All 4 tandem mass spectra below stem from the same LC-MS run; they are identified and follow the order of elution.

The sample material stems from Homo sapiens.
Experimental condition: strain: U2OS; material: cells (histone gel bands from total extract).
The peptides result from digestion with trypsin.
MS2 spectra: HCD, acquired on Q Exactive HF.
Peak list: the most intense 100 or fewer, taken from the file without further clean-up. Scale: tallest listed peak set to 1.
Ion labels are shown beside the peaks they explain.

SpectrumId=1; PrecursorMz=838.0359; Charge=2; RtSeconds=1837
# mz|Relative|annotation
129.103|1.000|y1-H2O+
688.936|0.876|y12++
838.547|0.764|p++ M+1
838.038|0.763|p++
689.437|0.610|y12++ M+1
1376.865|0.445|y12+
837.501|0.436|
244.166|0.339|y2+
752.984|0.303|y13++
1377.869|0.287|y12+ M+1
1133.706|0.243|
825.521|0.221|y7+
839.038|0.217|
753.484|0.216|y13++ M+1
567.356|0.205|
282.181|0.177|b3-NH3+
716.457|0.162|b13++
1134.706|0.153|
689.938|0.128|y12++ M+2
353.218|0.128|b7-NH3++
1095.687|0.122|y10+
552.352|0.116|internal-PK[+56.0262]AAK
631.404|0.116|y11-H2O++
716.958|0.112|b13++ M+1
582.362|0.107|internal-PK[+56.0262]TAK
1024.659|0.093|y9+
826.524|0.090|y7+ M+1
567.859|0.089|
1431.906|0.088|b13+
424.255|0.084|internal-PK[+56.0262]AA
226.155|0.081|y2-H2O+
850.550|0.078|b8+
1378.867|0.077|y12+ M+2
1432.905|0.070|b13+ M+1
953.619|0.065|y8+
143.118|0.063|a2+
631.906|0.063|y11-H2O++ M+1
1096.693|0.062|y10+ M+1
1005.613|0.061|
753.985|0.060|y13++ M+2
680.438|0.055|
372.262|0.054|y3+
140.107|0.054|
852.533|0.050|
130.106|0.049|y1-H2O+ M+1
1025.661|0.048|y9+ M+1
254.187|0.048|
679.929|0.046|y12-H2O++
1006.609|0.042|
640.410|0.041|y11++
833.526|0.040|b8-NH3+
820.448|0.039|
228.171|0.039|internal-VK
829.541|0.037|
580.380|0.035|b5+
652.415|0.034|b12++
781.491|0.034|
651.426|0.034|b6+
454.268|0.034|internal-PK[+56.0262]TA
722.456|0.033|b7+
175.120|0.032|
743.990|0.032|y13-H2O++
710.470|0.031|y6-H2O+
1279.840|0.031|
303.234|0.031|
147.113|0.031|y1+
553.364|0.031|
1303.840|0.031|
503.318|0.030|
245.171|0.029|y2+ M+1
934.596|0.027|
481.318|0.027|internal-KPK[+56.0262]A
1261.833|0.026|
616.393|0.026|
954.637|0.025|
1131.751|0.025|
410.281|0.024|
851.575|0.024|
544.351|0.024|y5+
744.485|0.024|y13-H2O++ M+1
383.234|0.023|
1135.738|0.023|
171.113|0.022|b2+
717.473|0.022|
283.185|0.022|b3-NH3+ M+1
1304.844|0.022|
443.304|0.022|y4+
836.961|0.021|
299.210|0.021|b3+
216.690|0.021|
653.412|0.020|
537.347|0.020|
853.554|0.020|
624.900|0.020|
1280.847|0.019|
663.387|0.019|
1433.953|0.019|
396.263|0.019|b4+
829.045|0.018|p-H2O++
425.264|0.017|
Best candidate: AVKPK[+56.0262]AAKPK[+56.0262]TAKPK [90%]
Intensity explained: 78%
Bond coverage: 12 of 14

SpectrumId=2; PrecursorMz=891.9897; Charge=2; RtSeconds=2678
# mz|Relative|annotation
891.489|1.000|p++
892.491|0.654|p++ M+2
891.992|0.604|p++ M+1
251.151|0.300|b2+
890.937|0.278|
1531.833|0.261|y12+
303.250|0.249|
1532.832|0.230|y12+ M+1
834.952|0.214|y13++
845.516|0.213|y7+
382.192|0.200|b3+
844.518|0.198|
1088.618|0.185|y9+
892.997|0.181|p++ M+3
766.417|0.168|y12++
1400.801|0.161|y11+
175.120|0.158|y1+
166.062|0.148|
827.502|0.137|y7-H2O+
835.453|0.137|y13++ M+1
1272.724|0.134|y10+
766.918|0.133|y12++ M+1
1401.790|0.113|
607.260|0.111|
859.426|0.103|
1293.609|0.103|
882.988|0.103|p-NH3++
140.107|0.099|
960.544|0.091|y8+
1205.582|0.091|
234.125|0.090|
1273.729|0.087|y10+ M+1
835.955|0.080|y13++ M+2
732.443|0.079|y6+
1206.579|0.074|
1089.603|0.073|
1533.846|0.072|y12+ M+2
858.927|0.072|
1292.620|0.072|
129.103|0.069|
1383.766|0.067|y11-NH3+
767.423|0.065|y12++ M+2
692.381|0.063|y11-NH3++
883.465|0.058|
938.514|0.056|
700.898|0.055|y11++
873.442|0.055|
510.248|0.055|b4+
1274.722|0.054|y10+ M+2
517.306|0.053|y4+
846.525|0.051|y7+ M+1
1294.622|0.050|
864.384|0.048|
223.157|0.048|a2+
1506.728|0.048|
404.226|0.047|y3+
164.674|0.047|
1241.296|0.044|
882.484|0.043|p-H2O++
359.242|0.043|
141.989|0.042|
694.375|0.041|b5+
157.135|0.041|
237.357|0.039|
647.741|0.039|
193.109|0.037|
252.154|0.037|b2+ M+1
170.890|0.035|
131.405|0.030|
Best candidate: IHMQK[+56.0262]QDLSKLQTR via the M+1 peak [90%]
Intensity explained: 70%
Bond coverage: 11 of 13

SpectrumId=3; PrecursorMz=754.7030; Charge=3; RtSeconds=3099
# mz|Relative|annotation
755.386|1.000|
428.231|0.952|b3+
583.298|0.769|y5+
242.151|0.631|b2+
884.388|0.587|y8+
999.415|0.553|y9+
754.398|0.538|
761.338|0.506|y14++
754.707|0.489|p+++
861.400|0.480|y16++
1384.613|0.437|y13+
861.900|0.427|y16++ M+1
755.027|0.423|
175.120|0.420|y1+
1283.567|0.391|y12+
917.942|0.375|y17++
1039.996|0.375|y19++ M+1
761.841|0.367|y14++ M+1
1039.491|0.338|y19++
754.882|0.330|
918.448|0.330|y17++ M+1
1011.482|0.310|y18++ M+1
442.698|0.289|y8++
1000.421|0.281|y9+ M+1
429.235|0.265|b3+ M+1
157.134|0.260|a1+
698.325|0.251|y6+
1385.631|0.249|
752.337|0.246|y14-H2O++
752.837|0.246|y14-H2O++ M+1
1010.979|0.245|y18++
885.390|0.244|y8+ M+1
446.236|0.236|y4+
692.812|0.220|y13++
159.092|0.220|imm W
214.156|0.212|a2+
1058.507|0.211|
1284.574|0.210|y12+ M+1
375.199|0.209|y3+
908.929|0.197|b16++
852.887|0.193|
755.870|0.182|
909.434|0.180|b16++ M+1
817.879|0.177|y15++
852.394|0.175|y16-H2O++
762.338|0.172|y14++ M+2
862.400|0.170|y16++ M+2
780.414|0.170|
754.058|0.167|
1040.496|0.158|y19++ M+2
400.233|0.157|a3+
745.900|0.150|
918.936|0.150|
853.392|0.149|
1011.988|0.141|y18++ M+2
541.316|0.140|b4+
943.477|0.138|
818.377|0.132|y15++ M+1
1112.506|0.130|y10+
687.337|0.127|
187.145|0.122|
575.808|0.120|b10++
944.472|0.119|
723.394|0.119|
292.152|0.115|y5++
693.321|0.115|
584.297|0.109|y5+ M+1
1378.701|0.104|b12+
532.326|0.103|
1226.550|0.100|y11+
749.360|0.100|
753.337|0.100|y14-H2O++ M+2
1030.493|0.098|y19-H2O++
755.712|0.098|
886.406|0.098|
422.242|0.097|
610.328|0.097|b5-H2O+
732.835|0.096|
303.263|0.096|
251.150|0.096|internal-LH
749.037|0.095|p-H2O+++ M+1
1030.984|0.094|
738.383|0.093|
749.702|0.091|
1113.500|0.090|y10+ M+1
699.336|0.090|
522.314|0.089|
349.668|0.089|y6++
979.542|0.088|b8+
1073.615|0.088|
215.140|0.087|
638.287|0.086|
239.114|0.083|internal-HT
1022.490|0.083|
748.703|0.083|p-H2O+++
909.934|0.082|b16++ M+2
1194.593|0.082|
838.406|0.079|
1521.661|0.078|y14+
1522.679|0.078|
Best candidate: K[+56.0262]GWLSLHTGNLDGEDHAAER [90%]
Intensity explained: 71%
Bond coverage: 17 of 19

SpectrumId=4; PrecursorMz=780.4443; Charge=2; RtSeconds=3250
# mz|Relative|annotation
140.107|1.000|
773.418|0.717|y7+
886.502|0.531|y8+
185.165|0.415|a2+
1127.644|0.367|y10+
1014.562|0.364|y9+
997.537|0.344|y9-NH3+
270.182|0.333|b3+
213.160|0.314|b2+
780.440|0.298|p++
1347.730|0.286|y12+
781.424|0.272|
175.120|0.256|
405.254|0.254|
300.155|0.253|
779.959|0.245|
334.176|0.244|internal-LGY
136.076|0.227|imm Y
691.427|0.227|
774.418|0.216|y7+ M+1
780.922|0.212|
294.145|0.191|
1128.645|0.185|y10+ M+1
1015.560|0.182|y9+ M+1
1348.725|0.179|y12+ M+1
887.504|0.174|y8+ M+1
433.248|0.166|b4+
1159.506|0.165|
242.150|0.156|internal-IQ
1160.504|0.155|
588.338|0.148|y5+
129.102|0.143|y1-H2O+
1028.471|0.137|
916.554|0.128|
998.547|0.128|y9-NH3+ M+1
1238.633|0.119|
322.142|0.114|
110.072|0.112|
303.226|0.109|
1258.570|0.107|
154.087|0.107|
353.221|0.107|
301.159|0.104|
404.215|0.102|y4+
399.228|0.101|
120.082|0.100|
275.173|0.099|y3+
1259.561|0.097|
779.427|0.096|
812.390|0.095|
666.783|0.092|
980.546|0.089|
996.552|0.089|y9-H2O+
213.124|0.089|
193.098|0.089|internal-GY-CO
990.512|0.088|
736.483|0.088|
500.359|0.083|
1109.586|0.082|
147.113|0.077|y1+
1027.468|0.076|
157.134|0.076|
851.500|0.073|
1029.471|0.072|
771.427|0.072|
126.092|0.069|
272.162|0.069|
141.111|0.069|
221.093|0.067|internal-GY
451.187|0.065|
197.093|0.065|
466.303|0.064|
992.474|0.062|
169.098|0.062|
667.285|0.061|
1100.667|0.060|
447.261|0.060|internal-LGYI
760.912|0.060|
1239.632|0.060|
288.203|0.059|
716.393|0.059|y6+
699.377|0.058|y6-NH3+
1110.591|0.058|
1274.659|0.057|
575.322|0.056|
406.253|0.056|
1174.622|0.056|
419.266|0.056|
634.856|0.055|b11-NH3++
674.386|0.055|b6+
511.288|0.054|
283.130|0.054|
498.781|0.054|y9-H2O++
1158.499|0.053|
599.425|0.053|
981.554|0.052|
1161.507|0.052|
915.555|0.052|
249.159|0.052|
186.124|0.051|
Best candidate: VLGYIQLGQK[+56.0262]EGAK [90%]
Intensity explained: 48%
Bond coverage: 11 of 13